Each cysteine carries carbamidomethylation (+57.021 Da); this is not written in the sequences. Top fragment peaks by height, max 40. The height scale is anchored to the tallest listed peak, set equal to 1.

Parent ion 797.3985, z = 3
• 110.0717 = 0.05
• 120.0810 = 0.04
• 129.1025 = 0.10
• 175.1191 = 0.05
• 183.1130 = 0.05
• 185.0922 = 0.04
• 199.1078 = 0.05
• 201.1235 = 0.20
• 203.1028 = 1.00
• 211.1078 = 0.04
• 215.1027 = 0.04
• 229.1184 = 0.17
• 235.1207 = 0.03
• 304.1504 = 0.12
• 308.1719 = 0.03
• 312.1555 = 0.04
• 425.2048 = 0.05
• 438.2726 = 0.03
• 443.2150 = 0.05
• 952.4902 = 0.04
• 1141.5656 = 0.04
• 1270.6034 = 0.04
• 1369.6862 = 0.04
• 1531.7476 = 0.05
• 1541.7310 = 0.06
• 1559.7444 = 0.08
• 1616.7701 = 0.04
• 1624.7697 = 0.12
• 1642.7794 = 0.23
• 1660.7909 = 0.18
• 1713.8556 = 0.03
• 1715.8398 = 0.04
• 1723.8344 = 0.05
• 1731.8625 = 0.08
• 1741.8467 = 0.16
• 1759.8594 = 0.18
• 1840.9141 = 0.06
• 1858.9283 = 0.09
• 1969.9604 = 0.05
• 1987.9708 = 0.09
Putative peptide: EVVDFKPHPQHMNTVVEVTPS
Match probability: 0.99
Other candidates: none in contention
Modifications: none | Calculated monoisotopic mass: 2389.1736 Da | Error: +0.0 ppm | Explained intensity: 82% | Bond coverage: 10 of 20 | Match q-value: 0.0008 | Measured neutral mass: 2389.174 Da | Order not fixed by the main ion series: E1-V2, V3-D4, F5-H8, P9-N13, P20-S21
Fragment annotation:
• 110.0717 = 0.05 [imm H]
• 120.0810 = 0.04 [imm F]
• 129.1025 = 0.10 [?]
• 175.1191 = 0.05 [?]
• 183.1130 = 0.05 [?]
• 185.0922 = 0.04 [y2-H2O]
• 199.1078 = 0.05 [int. TP]
• 201.1235 = 0.20 [a2]
• 203.1028 = 1.00 [y2]
• 211.1078 = 0.04 [b2-H2O]
• 215.1027 = 0.04 [int. VD]
• 229.1184 = 0.17 [b2]
• 235.1207 = 0.03 [int. PH]
• 304.1504 = 0.12 [y3]
• 308.1719 = 0.03 [?]
• 312.1555 = 0.04 [?]
• 425.2048 = 0.05 [b4-H2O]
• 438.2726 = 0.03 [?]
• 443.2150 = 0.05 [b4]
• 952.4902 = 0.04 [b8]
• 1141.5656 = 0.04 [?]
• 1270.6034 = 0.04 [?]
• 1369.6862 = 0.04 [?]
• 1531.7476 = 0.05 [a13]
• 1541.7310 = 0.06 [b13-H2O]
• 1559.7444 = 0.08 [b13]
• 1616.7701 = 0.04 [?]
• 1624.7697 = 0.12 [?]
• 1642.7794 = 0.23 [b14-H2O]
• 1660.7909 = 0.18 [b14]
• 1713.8556 = 0.03 [?]
• 1715.8398 = 0.04 [?]
• 1723.8344 = 0.05 [?]
• 1731.8625 = 0.08 [a15]
• 1741.8467 = 0.16 [b15-H2O]
• 1759.8594 = 0.18 [b15]
• 1840.9141 = 0.06 [b16-H2O]
• 1858.9283 = 0.09 [b16]
• 1969.9604 = 0.05 [b17-H2O]
• 1987.9708 = 0.09 [b17]

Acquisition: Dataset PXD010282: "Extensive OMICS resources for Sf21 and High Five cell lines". Organisms in this study: Spodoptera frugiperda and Trichoplusia ni. Recorded for this sample: strain: Sf21; material: cells; extract: tryptic peptides, high pH reversed-phase prefractionated; method: MaxQuant Andromeda peak list, HCD FTMS. Enzyme used for proteolysis: trypsin. Multiply charged fragments may be listed at their singly charged m/z, since the data were charge-deconvoluted.